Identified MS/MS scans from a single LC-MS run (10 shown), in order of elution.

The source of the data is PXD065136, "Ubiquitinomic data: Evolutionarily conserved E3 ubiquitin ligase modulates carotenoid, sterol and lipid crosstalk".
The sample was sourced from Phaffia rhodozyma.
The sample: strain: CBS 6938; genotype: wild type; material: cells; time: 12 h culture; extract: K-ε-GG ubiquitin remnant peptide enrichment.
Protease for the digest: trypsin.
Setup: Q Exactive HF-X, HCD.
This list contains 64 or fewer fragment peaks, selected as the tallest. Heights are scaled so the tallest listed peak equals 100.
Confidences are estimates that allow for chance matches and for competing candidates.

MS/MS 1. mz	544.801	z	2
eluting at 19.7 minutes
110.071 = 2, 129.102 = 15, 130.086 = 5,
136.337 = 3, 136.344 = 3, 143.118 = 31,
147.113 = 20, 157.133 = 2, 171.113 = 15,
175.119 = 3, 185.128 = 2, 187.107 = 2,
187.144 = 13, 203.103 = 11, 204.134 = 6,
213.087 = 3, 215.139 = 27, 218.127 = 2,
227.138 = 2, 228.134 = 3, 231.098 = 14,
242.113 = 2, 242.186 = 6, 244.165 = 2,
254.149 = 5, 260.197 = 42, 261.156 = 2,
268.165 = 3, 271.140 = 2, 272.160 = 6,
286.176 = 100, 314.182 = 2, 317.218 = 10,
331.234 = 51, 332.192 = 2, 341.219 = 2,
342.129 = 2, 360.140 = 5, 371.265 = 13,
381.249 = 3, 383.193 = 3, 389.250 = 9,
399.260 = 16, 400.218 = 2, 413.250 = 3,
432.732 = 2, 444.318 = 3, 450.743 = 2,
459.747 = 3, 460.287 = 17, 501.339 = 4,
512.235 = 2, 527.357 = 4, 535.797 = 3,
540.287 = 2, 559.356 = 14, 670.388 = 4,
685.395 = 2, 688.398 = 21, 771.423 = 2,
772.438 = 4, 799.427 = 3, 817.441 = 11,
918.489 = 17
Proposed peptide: GITEEVAK(+114.04)K
Probability correct: 99%
Formula: C46H81N13O17
Matched intensity: 37%
Protein match: Ribosome biogenesis protein RLP24 (A0A0F7SGX5)
Species: Phaffia rhodozyma
Observed mass: 1087.587 Da
Peak annotations: 129.102 y(1)-H2O, 130.086 y(1)-NH3, 143.118 a(2), 147.113 y(1), 171.113 b(2), 244.165 a(3), 254.149 b(3)-H2O, 272.160 b(3), 342.129 int TEE-H2O, 360.140 int TEE, 383.193 b(4)-H2O, 389.250 y(2), 400.218 y(6)-H2O 2+, 413.250 int VAK(+114.04), 450.743 y(7)-H2O 2+, 459.747 y(7) 2+, 460.287 y(3), 512.235 b(5)-H2O, 535.797 precursor-H2O 2+, 559.356 y(4), 670.388 y(5)-H2O, 688.398 y(5), 799.427 y(6)-H2O, 817.441 y(6), 918.489 y(7)

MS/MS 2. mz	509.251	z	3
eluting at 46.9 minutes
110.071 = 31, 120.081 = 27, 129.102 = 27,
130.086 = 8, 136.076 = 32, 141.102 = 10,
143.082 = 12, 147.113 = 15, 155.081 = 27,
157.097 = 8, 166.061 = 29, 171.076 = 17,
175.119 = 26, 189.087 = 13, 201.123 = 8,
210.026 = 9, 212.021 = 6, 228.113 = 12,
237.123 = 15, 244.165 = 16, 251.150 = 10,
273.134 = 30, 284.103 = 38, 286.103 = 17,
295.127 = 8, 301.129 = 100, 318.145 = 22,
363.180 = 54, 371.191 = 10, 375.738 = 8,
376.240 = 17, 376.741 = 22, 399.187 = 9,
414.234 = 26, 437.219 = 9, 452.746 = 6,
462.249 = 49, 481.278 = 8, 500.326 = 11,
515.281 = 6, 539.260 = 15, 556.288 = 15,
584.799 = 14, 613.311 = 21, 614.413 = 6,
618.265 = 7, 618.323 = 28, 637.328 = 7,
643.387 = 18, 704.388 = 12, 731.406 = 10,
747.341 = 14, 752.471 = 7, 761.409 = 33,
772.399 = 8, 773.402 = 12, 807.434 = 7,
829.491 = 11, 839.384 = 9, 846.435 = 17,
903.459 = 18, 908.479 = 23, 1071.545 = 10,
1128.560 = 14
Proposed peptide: YHPGYFGK(+114.04)VGMR
Probability correct: 99%
Formula: C70H100N20O17S
Matched intensity: 48%
Protein match: 60s ribosomal protein l28 (A0A0F7SY71)
Species: Phaffia rhodozyma
Observed mass: 1524.731 Da
Peak annotations: 110.071 imm H, 120.081 imm F, 129.102 int VG-CO, 136.076 imm Y, 155.081 int PG, 157.097 int VG, 175.119 y(1), 273.134 a(2), 301.129 b(2), 318.145 int PGY, 363.180 y(3), 462.249 y(4), 613.311 y(10) 2+, 618.265 b(5), 704.388 y(5), 761.409 y(6), 908.479 y(7), 1071.545 y(8), 1128.560 y(9)

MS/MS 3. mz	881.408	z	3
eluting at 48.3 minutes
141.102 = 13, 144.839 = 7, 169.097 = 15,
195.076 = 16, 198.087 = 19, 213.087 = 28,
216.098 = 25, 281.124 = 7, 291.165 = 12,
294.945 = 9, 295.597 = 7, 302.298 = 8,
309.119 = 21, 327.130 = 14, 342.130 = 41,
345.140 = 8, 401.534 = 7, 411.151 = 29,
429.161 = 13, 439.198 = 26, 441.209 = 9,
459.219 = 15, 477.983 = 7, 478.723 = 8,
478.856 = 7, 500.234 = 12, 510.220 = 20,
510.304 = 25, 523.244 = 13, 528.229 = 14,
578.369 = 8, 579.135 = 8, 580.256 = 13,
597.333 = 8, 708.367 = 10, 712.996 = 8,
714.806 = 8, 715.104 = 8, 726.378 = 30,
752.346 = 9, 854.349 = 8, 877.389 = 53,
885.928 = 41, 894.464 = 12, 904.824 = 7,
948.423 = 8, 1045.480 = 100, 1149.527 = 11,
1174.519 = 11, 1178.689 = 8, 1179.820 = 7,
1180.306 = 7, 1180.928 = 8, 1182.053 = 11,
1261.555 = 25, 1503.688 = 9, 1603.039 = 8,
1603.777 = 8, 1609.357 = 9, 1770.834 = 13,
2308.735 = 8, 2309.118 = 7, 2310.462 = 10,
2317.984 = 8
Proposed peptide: (+42.01)-STNPDESVPAVK(+114.04)SEPAPAESSDSGK
Probability correct: 90%
Formula: C108H172N30O47
Matched intensity: 65%
Observed mass: 2641.202 Da
Peak annotations: 141.102 int PA-CO, 169.097 int PA, 198.087 int TN-H2O, 213.087 b(2)-H2O, 216.098 int TN, 291.165 y(3), 327.130 b(3)-H2O, 342.130 int PDE, 345.140 b(3), 429.161 int PDES, 439.198 y(9) 2+, 441.209 int K(+114.04)SE-H2O, 459.219 int K(+114.04)SE, 510.304 int PAVK(+114.04), 523.244 y(11) 2+, 528.229 int PDESV, 580.256 y(6), 597.333 int PAVK(+114.04)S, 726.378 int PAVK(+114.04)SE, 752.346 y(14) 2+, 854.349 b(8)-H2O, 877.389 y(9), 885.928 y(17) 2+, 948.423 y(10), 1045.480 y(11), 1149.527 y(22) 2+, 1174.519 y(12), 1261.555 y(13), 1503.688 y(14), 1770.834 y(17)

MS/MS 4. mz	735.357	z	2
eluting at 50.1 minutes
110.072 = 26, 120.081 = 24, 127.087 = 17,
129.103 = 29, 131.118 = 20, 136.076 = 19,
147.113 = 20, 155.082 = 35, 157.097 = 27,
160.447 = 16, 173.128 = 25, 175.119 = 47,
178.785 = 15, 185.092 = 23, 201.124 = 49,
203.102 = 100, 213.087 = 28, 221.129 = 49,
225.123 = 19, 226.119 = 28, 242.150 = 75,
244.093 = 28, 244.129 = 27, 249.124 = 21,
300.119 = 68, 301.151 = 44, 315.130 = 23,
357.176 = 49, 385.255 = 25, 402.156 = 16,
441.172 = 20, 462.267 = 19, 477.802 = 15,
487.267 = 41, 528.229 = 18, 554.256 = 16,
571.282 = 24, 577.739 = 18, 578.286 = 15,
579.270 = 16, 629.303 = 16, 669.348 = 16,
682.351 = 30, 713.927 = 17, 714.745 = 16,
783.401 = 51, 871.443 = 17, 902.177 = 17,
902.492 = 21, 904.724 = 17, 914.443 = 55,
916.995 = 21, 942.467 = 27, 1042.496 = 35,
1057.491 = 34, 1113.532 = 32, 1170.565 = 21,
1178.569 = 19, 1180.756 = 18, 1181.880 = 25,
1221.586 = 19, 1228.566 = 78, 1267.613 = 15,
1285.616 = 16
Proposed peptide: IQDAQMTGYVSTR
Probability correct: 99%
Formula: C61H100N18O22S
Matched intensity: 29%
Protein match: Mitogen-activated protein kinase (A0A0F7SEJ1)
Species: Phaffia rhodozyma
Observed mass: 1468.699 Da
Peak annotations: 136.076 imm Y, 175.119 y(1), 225.123 b(2)-NH3, 242.150 b(2), 315.130 int QDA, 357.176 b(3), 462.267 y(4), 682.351 y(6), 783.401 y(7), 914.443 y(8), 1042.496 y(9), 1113.532 y(10), 1228.566 y(11)

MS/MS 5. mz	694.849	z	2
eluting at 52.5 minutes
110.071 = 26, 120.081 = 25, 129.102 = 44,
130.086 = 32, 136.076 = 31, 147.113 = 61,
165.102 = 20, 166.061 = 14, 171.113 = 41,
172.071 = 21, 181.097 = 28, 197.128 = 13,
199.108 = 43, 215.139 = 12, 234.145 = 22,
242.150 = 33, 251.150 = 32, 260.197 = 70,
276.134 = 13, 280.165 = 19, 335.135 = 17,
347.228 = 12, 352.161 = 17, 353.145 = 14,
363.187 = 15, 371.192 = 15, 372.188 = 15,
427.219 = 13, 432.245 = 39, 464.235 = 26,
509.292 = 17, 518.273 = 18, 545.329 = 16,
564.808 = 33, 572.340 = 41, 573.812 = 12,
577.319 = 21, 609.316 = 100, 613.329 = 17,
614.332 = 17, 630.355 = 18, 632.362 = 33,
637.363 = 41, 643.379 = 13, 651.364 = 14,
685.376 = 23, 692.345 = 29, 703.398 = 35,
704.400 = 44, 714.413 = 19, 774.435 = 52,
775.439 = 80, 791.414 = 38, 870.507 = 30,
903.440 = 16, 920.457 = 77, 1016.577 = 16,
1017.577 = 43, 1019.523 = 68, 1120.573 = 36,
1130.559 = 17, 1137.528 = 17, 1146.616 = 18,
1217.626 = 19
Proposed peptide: GNPTVEVDITTDK
Probability correct: 99%
Formula: C58H97N15O24
Matched intensity: 34%
Protein match: phosphopyruvate hydratase (A0A0F7SMS0)
Species: Phaffia rhodozyma
Observed mass: 1387.683 Da
Peak annotations: 129.102 y(1)-H2O, 130.086 y(1)-NH3, 147.113 y(1), 172.071 b(2), 352.161 b(4)-H2O, 353.145 b(4)-NH3, 363.187 y(3), 427.219 int PTVE, 464.235 y(4), 577.319 y(5), 609.316 y(11) 2+, 692.345 y(6), 791.414 y(7), 920.457 y(8), 1019.523 y(9), 1120.573 y(10), 1217.626 y(11)

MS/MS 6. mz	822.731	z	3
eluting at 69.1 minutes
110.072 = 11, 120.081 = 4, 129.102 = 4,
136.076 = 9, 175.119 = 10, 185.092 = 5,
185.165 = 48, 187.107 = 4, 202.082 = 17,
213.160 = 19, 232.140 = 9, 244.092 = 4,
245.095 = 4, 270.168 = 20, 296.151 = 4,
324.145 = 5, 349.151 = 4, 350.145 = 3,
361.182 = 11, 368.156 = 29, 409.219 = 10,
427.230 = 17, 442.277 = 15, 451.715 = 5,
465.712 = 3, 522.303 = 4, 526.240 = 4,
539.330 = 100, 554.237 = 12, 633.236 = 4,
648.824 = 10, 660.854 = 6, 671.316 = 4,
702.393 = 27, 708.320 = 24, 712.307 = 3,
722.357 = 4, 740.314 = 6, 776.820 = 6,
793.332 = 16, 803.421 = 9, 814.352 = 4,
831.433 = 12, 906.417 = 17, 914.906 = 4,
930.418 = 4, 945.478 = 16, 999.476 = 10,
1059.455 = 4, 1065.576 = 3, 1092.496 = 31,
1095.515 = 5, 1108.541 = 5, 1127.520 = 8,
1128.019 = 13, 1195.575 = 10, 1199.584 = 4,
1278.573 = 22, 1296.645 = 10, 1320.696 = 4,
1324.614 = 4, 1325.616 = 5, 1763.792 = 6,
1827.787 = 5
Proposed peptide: LVPSK(+114.04)PM(+15.99)C(+57.02)VESYNEYPPLGR
Probability correct: 99%
Formula: C108H168N28O34S2
Matched intensity: 55%
Observed mass: 2465.171 Da
Peak annotations: 136.076 imm Y, 175.119 y(1), 185.092 int PS, 185.165 a(2), 213.160 b(2), 232.140 y(2), 244.092 int NE, 245.095 int PM(+15.99), 270.168 y(5) 2+, 409.219 int PSK(+114.04)-H2O, 427.230 int PSK(+114.04), 442.277 y(4), 522.303 y(5)-NH3, 539.330 y(5), 633.236 int PM(+15.99)C(+57.02)VE, 671.316 b(11)-NH3 2+, 702.393 y(6), 831.433 y(7), 945.478 y(8), 1095.515 y(18)-CH4SO 2+, 1108.541 y(9), 1127.520 y(18) 2+, 1128.019 y(18) 2+ M+1, 1195.575 y(10), 1324.614 y(11), 1325.616 y(11) M+1, 1763.792 y(15)-CH4SO, 1827.787 y(15)
Looks chimeric with: SNFPSLSSTTNQSFK [z=2] - 202.082 b(2), 349.151 b(3), 999.476 y(9), 1199.584 y(11), 1296.645 y(12)

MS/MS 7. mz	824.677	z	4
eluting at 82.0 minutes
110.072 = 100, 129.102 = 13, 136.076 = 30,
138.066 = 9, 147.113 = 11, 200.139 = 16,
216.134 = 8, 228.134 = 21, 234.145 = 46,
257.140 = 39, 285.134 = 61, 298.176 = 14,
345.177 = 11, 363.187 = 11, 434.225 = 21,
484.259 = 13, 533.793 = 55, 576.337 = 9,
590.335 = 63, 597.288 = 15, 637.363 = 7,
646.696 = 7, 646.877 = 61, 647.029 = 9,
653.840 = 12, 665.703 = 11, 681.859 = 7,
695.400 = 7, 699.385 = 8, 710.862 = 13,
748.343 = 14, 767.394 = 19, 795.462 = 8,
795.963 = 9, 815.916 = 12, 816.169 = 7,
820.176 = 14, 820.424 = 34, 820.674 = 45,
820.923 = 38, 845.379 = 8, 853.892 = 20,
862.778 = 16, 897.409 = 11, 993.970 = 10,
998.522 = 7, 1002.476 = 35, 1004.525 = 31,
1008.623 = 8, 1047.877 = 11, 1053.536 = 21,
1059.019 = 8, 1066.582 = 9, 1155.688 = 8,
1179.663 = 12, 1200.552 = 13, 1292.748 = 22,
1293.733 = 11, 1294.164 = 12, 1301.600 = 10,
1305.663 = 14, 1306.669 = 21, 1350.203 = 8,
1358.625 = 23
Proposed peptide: HFVTRPTQVILPLSPNHGTFGNDGLYAESK
Probability correct: 99%
Formula: C149H227N41O44
Matched intensity: 85%
Protein match: Fatty acid synthase subunit alpha (A0A0F7SEZ3)
Species: Phaffia rhodozyma
Observed mass: 3294.679 Da
Peak annotations: 110.072 imm H, 129.102 y(1)-H2O, 136.076 imm Y, 147.113 y(1), 200.139 int QV-CO, 216.134 y(2)-H2O, 228.134 int QV, 234.145 y(2), 257.140 a(2), 285.134 b(2), 298.176 int PLS, 345.177 y(3)-H2O, 363.187 y(3), 434.225 y(4), 484.259 b(8) 2+, 533.793 b(9) 2+, 590.335 b(10) 2+, 597.288 y(5), 646.696 b(17) 3+, 646.877 b(11) 2+, 647.029 b(17) 3+ M+1, 665.703 b(18) 3+, 695.400 b(12) 2+, 699.385 b(19) 3+, 748.343 y(14) 2+, 767.394 y(7), 795.462 b(14) 2+, 795.963 b(14) 2+ M+1, 820.176 precursor-H2O 4+, 820.424 precursor-NH3 4+, 820.674 precursor-NH3 4+ M+1, 820.923 precursor-NH3 4+ M+2, 845.379 y(16)-NH3 2+, 853.892 y(16) 2+, 862.778 b(24) 3+, 897.409 y(17) 2+, 993.970 y(19)-NH3 2+, 1002.476 y(19) 2+, 1004.525 y(28) 3+, 1059.019 y(20) 2+, 1066.582 b(9), 1179.663 b(10), 1200.552 y(11), 1292.748 b(11), 1301.600 y(12), 1350.203 b(25) 2+, 1358.625 y(13)

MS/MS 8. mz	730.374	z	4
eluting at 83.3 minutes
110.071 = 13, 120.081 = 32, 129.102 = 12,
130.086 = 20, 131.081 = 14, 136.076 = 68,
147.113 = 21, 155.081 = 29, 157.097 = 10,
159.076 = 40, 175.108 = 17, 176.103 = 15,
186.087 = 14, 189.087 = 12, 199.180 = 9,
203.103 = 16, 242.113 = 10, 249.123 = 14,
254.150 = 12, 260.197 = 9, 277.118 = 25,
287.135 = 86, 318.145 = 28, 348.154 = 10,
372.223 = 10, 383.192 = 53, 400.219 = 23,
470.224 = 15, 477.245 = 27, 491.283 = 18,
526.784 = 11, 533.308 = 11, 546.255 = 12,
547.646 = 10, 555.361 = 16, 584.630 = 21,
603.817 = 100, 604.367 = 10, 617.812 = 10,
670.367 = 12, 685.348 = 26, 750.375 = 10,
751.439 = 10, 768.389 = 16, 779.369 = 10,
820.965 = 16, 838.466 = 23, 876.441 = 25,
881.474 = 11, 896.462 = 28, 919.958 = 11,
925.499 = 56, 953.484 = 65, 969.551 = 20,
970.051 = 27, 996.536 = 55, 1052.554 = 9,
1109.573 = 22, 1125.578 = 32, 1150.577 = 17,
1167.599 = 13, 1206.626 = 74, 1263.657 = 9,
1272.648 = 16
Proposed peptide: TGQIIETHSISPGLDYPGVGPEHSWLK
Probability correct: 99%
Formula: C132H200N34O41
Matched intensity: 64%
Protein match: Tryptophan synthase (A0A0F7SQ36)
Species: Phaffia rhodozyma
Observed mass: 2917.467 Da
Peak annotations: 110.071 imm H, 129.102 y(1)-H2O, 130.086 y(1)-NH3, 131.081 a(2), 136.076 imm Y, 147.113 y(1), 155.081 int PG, 157.097 int GV, 159.076 b(2), 186.087 int GQ, 242.113 int SPG, 254.150 int PGV, 260.197 y(2), 287.135 b(3), 318.145 int YPG, 372.223 a(4), 383.192 b(4)-NH3, 400.219 b(4), 477.245 y(8) 2+, 526.784 y(9) 2+, 533.308 y(4), 546.255 int PGLDY, 584.630 y(16) 3+, 603.817 y(11) 2+, 670.367 y(5), 685.348 y(12) 2+, 876.441 y(16) 2+, 896.462 y(7), 919.958 y(17) 2+, 953.484 y(8), 1052.554 y(9), 1109.573 y(10), 1150.577 b(11)-NH3, 1167.599 b(11), 1206.626 y(11)
Looks chimeric with: STFEASSFIGSSLK [z=2] - 189.087 b(2), 491.283 y(5), 604.367 y(6), 751.439 y(7), 838.466 y(8), 925.499 y(9), 996.536 y(10), 1125.578 y(11), 1272.648 y(12)

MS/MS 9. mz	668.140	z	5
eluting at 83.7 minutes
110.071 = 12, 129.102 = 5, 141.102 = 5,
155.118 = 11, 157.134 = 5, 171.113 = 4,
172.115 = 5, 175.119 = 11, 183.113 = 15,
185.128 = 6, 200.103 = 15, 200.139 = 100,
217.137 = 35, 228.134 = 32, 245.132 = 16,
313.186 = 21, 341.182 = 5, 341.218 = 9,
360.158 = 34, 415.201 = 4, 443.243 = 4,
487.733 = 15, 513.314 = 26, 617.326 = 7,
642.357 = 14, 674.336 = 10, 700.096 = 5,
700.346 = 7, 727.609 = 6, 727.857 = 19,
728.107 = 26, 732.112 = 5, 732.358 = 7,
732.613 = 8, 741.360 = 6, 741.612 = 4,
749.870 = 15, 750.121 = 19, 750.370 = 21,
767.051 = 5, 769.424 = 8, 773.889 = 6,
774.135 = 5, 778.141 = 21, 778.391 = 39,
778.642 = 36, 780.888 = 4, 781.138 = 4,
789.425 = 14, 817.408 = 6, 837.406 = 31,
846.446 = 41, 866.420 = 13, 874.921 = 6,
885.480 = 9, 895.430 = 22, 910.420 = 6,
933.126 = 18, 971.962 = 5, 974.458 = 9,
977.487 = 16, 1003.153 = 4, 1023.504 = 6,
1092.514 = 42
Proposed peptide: NILAQLSSPDKVQGHDSSTTGLIHYFQSHR
Probability correct: 90%
Formula: C145H226N44O47
Matched intensity: 35%
Protein match: Glucose-6-phosphate isomerase (A0A0F7SSV6)
Species: Phaffia rhodozyma
Observed mass: 3335.664 Da
Peak annotations: 110.071 imm H, 175.119 y(1), 200.139 a(2), 228.134 b(2), 313.186 int LAQ, 341.182 int PDK, 341.218 b(3), 487.733 y(7) 2+, 674.336 y(5), 773.889 y(13) 2+, 817.408 y(14) 2+, 837.406 y(6), 866.420 y(23) 3+, 874.921 y(15) 2+, 895.430 y(24) 3+, 933.126 y(25) 3+, 971.962 y(17) 2+, 974.458 y(7)

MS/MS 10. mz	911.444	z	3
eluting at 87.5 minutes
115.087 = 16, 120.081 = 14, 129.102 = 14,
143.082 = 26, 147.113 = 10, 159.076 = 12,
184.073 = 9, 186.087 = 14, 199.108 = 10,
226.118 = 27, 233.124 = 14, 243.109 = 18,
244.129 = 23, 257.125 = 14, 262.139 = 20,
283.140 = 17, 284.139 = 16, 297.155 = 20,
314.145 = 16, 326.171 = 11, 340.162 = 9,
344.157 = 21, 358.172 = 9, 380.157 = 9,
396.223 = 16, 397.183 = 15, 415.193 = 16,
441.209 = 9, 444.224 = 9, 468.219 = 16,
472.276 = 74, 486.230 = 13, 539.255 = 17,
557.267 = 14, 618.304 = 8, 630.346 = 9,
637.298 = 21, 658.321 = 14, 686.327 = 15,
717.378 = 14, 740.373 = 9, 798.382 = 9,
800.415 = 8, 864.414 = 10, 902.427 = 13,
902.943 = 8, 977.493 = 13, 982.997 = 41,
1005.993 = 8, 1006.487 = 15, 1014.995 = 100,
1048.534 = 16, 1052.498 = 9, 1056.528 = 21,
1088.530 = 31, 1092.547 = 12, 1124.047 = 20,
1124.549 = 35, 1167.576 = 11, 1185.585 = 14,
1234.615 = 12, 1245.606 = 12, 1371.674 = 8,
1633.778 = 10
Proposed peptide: AATGGQAFPQAVFDHWALM(+15.99)SGTPLDK
Probability correct: 99%
Formula: C123H182N32O37S
Matched intensity: 79%
Protein match: Elongation factor 2 (A0A0F7SHF5)
Species: Phaffia rhodozyma
Observed mass: 2731.310 Da
Peak annotations: 115.087 a(2), 120.081 imm F, 129.102 y(1)-H2O, 143.082 b(2), 147.113 y(1), 159.076 int TG, 186.087 int GQ, 199.108 int TP, 226.118 b(3)-H2O, 243.109 int GGQ, 244.129 b(3), 257.125 int GQA, 262.139 y(2), 283.140 b(4)-H2O, 297.155 int PQA, 314.145 int GGQA, 326.171 int PLD, 340.162 b(5)-H2O, 344.157 int TGGQ, 358.172 b(5), 396.223 int PQAV, 444.224 int QAFP, 468.219 b(6)-H2O, 472.276 y(4), 486.230 b(6), 539.255 b(7)-H2O, 557.267 b(7), 630.346 y(6), 658.321 int PQAVFD, 717.378 y(7), 800.415 y(8)-CH4SO, 864.414 y(8), 977.493 y(9), 982.997 y(18)-CH4SO 2+, 1005.993 y(18)-H2O 2+, 1006.487 y(18)-NH3 2+, 1014.995 y(18) 2+, 1048.534 y(10), 1056.528 y(19)-CH4SO 2+, 1088.530 y(19) 2+, 1124.047 y(20) 2+, 1124.549 y(20) 2+ M+1, 1234.615 y(11), 1371.674 y(12), 1633.778 y(14)